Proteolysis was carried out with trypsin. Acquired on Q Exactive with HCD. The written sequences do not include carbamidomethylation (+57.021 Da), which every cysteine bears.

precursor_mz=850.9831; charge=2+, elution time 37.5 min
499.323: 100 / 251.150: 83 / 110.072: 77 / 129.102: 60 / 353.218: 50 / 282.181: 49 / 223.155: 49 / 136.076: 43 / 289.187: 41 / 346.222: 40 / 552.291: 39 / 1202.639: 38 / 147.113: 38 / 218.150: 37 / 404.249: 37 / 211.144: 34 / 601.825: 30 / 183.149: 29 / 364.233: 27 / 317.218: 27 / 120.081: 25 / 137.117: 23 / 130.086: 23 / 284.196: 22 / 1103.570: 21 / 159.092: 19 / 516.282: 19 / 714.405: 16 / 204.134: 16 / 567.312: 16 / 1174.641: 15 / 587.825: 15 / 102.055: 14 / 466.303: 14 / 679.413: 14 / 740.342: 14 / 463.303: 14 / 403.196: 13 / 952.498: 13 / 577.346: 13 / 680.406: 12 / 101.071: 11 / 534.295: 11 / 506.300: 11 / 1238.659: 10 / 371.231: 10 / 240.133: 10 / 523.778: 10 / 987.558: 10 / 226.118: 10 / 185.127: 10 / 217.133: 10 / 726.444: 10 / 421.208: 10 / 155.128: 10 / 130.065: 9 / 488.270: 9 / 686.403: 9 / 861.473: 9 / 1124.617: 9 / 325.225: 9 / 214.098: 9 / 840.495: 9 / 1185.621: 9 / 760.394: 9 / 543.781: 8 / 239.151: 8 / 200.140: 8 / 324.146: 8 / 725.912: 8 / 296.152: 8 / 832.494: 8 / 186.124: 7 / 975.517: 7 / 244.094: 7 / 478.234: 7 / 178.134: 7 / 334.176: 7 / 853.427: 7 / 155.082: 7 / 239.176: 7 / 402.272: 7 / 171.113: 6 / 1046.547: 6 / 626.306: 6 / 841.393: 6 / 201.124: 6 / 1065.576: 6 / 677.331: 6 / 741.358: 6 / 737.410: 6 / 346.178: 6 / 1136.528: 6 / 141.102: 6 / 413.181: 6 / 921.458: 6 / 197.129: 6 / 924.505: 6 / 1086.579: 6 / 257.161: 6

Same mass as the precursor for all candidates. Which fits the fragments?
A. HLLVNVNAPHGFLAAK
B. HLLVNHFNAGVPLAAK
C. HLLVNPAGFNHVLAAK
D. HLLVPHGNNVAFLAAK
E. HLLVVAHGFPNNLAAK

The answer is B.

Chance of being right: 99%
Peak identities: y5+ 499.32, b2+ 251.15, Imm-H 110.07, y1-H2O+ 129.10, int(PLAA) 353.22, int(PLA) 282.18, a2+ 223.16, y3+ 289.19, b3-H2O+ 346.22, b10++ 552.29, b11+ 1202.64, y1+ 147.11, y2+ 218.15, int(PL) 211.14, b11++ 601.83, int(PL-CO) 183.15, b3+ 364.23, Imm-F 120.08, y1-NH3+ 130.09, b10+ 1103.57, b6+ 714.41, a11+ 1174.64, b4+ 463.30, b5+ 577.35, y12+ 1238.66, b9++ 523.78, y10+ 987.56, int(LA) 185.13, y8+ 726.44, a6+ 686.40, b7+ 861.47, y11+ 1124.62, y9+ 840.50, b11-NH3+ 1185.62, b10-NH3++ 543.78, y2-H2O+ 200.14, y14++ 725.91, b8+ 975.52, y4+ 402.27, b9+ 1046.55, y2-NH3+ 201.12, int(VP) 197.13